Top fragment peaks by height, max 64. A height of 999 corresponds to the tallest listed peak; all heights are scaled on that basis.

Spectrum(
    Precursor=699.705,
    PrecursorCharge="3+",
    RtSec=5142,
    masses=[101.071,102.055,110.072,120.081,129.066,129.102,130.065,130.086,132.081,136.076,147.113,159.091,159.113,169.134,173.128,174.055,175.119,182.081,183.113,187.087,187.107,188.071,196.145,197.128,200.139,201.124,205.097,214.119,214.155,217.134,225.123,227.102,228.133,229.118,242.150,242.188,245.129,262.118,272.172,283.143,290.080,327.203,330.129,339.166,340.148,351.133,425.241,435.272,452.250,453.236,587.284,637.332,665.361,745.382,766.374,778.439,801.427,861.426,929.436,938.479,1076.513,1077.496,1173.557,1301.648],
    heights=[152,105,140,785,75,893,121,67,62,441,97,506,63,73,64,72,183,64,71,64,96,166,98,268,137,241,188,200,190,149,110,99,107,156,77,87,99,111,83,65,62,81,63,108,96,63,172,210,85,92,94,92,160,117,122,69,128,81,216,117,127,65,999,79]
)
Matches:
1) QLDIVNLKPFYESDLFR	99%
Mods: none | Bond coverage: 9 of 16 | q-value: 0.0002 | Protein's organism: Drosophila melanogaster | Stretches of unproven order: Q1-L2, D3-L7, S13-D14, L15-F16
Assigned peaks:
101.071  a1
102.055  E immonium
120.081  F immonium
136.076  Y immonium
175.119  y1
200.139  internal-NL-28
201.124  internal-LD-28
214.119  internal-VN
214.155  a2
217.134  internal-PF-28
225.123  b2-17
228.133  internal-NL
229.118  internal-LD
242.150  b2
242.188  internal-LK
245.129  internal-PF
327.203  internal-IVN
339.166  b3-18
340.148  b3-17
435.272  y3
452.250  b4-18
453.236  b4-17
587.284  y9^2+
637.332  y5
665.361  b6-18
766.374  y6
778.439  b7-18
929.436  y7
1076.513  y8
1173.557  y9
1301.648  y10

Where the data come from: Material from Drosophila melanogaster was analysed. Digestion protease: trypsin. The measurements used Q Exactive as the mass spectrometer and HCD for fragmentation.